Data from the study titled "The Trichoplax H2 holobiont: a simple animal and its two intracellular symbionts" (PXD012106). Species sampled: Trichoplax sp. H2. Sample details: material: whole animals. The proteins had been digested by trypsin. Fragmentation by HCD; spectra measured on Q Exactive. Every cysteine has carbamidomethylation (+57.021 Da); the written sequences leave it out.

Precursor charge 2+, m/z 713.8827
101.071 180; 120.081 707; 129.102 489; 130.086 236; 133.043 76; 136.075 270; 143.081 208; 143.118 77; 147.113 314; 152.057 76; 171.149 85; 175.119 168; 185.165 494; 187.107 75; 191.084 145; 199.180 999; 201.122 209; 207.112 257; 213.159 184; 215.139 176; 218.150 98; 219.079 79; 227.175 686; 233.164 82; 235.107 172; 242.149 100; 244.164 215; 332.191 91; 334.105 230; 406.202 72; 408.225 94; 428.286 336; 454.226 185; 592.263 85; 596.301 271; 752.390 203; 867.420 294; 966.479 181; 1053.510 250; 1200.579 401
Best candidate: IIFSVDGVTYNAK, 99%
Modifications: none
Error: +0.3 ppm
Matched intensity: 65%
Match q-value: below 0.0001
Observed mass: 1425.751 Da
Fragment ions: 120.081 [imm F], 129.102 [y1-H2O], 130.086 [y1-NH3], 136.075 [imm Y], 147.113 [y1], 187.107 [SV internal], 199.180 [a2], 201.122 [y2-NH3], 207.112 [FS-CO internal], 218.150 [y2], 227.175 [b2], 235.107 [FS internal], 332.191 [y3], 596.301 [y5], 752.390 [y7], 867.420 [y8], 966.479 [y9], 1053.510 [y10], 1200.579 [y11]